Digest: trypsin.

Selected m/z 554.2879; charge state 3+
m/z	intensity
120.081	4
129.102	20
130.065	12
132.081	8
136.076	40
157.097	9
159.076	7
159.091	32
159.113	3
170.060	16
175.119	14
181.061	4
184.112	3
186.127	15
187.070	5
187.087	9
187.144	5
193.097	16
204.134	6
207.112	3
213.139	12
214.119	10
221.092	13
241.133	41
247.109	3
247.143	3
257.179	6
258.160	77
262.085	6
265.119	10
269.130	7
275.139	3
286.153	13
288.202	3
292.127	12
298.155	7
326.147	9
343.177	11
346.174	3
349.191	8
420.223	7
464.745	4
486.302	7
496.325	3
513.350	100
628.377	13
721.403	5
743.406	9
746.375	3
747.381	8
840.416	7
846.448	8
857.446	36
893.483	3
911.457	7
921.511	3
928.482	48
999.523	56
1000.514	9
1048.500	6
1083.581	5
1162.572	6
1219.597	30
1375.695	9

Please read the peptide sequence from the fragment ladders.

The neutral mass calculated from the precursor m/z 554.2879 and charge 3+ is 1659.842 Da.

Series: y; read from: C-terminus; start: water plus a proton (19.018):
y1 175.119: +156.101 = R
y2 288.202: +113.083 = L/I
y4 513.350: +225.148 = maybe K + P; order not shown
y5 628.377: +115.027 = D
y6 743.406: +115.029 = D
y7 857.446: +114.040 = N
y8 928.482: +71.036 = A
y9 999.523: +71.041 = A
y10 1162.572: +163.049 = Y
y11 1219.597: +57.025 = G
y? 1375.695: +156.098 = maybe R, or G + V; order not shown
Delta mass, final y ion to intact peptide (MH+): 285.15 = maybe E + R, or V + W; order not shown

Series: b; read from: N-terminus; start: a proton (1.007):
b2 286.153: +285.146 = maybe E + R, or V + W; order not shown
b3 343.177: +57.024 = G

b 343.177 plus y 1219.597 differs from the neutral mass plus two protons by 99.08 = V

What the steps support is (285.146 Da)GVGYAANDD(225.148 Da)LR; they leave the rest open. Each L may be isoleucine.

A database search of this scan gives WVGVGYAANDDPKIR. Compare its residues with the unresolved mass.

285.146: WV, 285.148 by calculation
225.148: PK, 225.148 by calculation
The peptide's calculated mass is 1659.837 Da.

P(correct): 0.99
What each peak is: 129.102 -> int. VG-CO, 136.076 -> immonium Y, 157.097 -> int. VG, 159.091 -> immonium W, 175.119 -> y1, 193.097 -> int. GY-CO, 214.119 -> int. GVG, 221.092 -> int. GY, 257.179 -> y4(2+), 258.160 -> a2, 286.153 -> b2, 288.202 -> y2, 292.127 -> int. GYA, 343.177 -> b3, 420.223 -> y7-H2O(2+), 464.745 -> y8(2+), 496.325 -> y4-NH3, 513.350 -> y4, 628.377 -> y5, 743.406 -> y6, 840.416 -> y7-NH3, 857.446 -> y7, 911.457 -> y8-NH3, 928.482 -> y8, 999.523 -> y9, 1162.572 -> y10, 1219.597 -> y11, 1375.695 -> y13